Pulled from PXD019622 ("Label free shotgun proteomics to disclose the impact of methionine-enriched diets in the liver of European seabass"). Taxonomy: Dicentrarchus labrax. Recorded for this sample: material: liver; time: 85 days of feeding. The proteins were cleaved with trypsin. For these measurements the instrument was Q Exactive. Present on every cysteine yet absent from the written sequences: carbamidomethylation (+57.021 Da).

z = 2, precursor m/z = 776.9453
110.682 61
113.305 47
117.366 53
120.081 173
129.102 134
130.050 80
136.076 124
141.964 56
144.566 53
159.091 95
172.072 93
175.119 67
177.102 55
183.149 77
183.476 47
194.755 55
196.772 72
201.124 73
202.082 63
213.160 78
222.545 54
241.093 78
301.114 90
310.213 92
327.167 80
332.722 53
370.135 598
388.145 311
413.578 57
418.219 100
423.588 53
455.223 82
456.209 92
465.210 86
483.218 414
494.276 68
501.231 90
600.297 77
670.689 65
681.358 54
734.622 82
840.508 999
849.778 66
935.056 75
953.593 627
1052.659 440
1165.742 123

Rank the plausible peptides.
- [+42.0106]-SGNSLVLPIVLWGR | 99%

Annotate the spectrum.
y1 = 175.119, y3 = 418.219, y7 = 840.508, y8 = 953.593, y9 = 1052.659, y10 = 1165.742, b1 = 130.050, b3 = 301.114, b4 = 388.145, b5 = 501.231, b6 = 600.297, b4-H2O = 370.135, b5-H2O = 483.218, int(GN) = 172.072, int(SL) = 201.124, int(NS) = 202.082, int(LV) = 213.160, int(VLP) = 310.213, immonium W = 159.091

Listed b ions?
b1, b3, b4, b5 and b6.

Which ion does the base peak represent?
The m/z 840.508 peak is y7, meaning the last 7 residues (PIVLWGR), charge 1+.

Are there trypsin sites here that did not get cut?
Count: 0.

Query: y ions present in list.
y1, y3, y7, y8, y9 and y10.